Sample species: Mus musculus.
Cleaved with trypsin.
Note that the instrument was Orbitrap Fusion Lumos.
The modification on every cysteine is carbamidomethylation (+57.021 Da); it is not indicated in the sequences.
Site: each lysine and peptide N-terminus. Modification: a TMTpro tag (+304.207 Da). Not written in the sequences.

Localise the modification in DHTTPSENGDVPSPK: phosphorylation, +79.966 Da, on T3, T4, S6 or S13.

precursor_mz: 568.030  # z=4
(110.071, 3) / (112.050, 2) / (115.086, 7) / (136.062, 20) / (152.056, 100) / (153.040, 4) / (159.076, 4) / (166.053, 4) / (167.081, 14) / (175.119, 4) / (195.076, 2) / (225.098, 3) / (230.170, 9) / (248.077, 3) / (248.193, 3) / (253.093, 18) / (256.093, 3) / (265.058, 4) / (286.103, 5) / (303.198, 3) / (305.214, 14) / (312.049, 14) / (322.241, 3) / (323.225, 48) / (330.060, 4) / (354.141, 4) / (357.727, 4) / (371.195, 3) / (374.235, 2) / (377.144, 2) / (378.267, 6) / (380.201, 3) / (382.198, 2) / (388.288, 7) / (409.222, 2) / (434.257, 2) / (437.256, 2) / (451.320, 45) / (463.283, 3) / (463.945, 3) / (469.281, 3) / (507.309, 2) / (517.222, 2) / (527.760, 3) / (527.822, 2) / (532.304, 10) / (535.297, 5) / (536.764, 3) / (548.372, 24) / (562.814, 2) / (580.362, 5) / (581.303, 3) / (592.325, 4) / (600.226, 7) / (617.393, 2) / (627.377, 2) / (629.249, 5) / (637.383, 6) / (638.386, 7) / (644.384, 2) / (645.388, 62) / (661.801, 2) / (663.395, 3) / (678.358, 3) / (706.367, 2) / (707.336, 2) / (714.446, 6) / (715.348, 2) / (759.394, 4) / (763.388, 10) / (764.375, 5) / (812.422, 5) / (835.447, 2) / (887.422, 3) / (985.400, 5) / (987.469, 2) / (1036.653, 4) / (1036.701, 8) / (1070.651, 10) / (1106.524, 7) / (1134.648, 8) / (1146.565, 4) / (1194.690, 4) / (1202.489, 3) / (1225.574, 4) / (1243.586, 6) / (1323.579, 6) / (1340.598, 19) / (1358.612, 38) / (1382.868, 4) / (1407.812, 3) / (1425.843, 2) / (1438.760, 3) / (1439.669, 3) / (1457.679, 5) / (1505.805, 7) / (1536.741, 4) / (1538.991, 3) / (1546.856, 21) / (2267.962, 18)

The position is S13, as in DHTTPSENGDVPS[Phospho]PK. The evidence from b9 at 1243.586, b10 at 1358.612 and b11 at 1457.679 fits S13 and not S6. The assignment to S13 agrees with b9 at 1243.586, b10 at 1358.612 and b11 at 1457.679, while the assignment to T4 does not. What is seen for b9 at 1243.586, b10 at 1358.612 and b11 at 1457.679 fits S13 and does not fit T3.

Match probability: 99%
Annotated peaks:
y1 451.320
b10 1358.612
y2 548.372
b10-H2O 1340.598
whole tag 305.214
int PSENGD 600.226
y4-H3PO4 714.446
b9 1243.586
b11 1457.679
y4 812.422
b4 759.394
y4-H3PO4^2 357.727
b9-H2O 1225.574
immonium H 110.071
b4^2 380.201
b4-H2O^2 371.195
b11-H2O 1439.669
b7^2 536.764
b7-H2O^2 527.760
y10^2 707.336
y3-H3PO4 617.393